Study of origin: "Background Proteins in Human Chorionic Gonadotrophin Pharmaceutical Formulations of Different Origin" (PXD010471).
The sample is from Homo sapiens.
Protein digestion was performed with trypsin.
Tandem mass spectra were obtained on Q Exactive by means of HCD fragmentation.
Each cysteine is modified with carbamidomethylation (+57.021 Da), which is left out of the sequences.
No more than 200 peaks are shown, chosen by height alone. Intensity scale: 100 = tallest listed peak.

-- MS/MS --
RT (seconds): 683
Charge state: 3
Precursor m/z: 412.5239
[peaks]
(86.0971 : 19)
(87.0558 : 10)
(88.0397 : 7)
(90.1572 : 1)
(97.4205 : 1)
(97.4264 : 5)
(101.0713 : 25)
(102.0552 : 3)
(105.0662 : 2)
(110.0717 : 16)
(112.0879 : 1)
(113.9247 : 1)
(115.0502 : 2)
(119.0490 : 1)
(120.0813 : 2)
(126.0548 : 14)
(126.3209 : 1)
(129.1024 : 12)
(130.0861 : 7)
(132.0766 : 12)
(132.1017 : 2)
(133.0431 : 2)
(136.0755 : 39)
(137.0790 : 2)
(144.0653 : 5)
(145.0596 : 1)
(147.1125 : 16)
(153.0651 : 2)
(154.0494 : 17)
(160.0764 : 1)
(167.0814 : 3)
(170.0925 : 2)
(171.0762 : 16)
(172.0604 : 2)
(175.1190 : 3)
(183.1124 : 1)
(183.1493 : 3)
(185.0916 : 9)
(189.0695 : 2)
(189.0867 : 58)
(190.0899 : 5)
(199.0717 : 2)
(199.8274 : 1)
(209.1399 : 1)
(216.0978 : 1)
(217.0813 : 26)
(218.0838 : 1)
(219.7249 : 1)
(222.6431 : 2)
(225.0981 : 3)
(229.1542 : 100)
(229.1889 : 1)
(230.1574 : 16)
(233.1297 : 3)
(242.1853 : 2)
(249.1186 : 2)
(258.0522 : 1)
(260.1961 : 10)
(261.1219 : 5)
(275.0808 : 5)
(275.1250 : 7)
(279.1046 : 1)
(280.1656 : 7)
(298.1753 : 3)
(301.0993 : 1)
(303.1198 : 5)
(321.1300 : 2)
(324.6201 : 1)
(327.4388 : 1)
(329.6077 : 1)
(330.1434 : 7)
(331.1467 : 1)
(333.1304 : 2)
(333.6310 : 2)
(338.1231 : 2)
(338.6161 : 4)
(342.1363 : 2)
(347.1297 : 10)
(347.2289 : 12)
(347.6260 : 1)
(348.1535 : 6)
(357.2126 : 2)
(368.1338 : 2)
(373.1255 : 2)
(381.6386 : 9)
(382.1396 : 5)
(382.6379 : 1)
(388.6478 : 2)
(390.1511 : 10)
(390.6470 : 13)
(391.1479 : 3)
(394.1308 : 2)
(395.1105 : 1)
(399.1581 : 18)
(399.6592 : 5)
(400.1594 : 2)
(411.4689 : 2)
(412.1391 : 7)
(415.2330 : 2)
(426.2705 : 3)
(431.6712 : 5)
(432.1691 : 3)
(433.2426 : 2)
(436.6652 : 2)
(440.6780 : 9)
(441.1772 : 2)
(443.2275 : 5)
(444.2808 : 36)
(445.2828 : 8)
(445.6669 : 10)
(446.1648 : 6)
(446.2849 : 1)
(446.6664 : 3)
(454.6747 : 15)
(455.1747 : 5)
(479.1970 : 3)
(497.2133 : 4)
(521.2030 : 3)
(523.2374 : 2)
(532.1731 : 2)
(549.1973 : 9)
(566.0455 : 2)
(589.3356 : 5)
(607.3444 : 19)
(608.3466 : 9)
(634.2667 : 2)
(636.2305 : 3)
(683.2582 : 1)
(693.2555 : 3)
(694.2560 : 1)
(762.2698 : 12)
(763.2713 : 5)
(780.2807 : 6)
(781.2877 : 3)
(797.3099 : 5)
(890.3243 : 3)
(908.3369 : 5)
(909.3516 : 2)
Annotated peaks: 229.1542 -> y2, 101.0713 -> imm Q, 86.0971 -> imm L/I, 110.0717 -> imm H, 230.1574 -> y2 isotope, 454.6747 -> b8++, 390.6470 -> b7++, 762.2698 -> b7-H2O, 87.0558 -> a1, 347.1297 -> b6++, 445.6669 -> b8-H2O++, 381.6386 -> b7-H2O++, 549.1973 -> b4, 446.1648 -> b8-H2O++ isotope, 780.2807 -> b7, 382.1396 -> b7-H2O++ isotope, 455.1747 -> b8++ isotope, 763.2713 -> b7-H2O isotope, 908.3369 -> b8, 275.0808 -> b2, 338.6161 -> b6-NH3++, 521.2030 -> a4, 890.3243 -> b8-H2O, 446.6664 -> b8-H2O++ 2nd isotope, 391.1479 -> b7++ isotope, 781.2877 -> b7 isotope, 636.2305 -> b5, 693.2555 -> b6, 394.1308 -> b3-H2O, 532.1731 -> b4-NH3, 338.1231 -> b6-H2O++, 132.1017 -> y1, 133.0431 -> imm C(cam), 694.2560 -> b6 isotope, 382.6379 -> b7-H2O++ 2nd isotope, 395.1105 -> b3-NH3, 258.0522 -> b2-NH3
Candidates:
1) NCHHSGSQVPL 99%
Formula: C50H78N18O17S | Monoisotopic mass: 1234.5513 Da | Cleavages seen: 8 of 10 | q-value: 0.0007 | Protein: Non-secretory ribonuclease (RNASE2, P10153) | Species: Homo sapiens | Residues whose order the peaks leave open: N1-C2